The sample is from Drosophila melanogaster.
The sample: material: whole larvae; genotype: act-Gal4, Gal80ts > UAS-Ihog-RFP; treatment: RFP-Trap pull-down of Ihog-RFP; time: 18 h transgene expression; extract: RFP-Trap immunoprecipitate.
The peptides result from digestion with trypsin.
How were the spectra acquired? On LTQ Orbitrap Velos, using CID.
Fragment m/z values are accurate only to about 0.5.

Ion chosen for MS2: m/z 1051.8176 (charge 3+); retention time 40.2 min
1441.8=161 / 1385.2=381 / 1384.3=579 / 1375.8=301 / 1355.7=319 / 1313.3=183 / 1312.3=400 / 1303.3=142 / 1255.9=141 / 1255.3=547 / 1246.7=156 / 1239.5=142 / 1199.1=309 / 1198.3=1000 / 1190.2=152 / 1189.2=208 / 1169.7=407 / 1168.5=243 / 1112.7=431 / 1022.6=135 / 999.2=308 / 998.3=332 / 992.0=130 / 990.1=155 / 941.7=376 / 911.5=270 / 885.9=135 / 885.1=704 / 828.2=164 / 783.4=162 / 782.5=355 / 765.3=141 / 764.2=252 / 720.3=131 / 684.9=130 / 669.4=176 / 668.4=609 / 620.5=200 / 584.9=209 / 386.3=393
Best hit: AGGSNGSNNGNNNNLNQSAEAGSIENPGK[Carbamidomethyl]PGR [55%]; another sequence or form [45%]
Annotated peaks:
620.5  y12^2+
668.4  y6
669.4  y6 iso1
684.9  y13^2+
720.3  y14^2+
764.2  y15^2+
782.5  y7
783.4  y7 iso1
828.2  y16^2+
885.1  y17^2+
911.5  y8
941.7  y18^2+
998.3  y19^2+
1112.7  y21^2+
1168.5  y11
1169.7  y22^2+
1189.2  y23-H2O^2+
1198.3  y23^2+
1239.5  y12
1255.3  y24^2+
1303.3  y25-H2O^2+
1312.3  y25^2+
1355.7  y26^2+
1384.3  y27^2+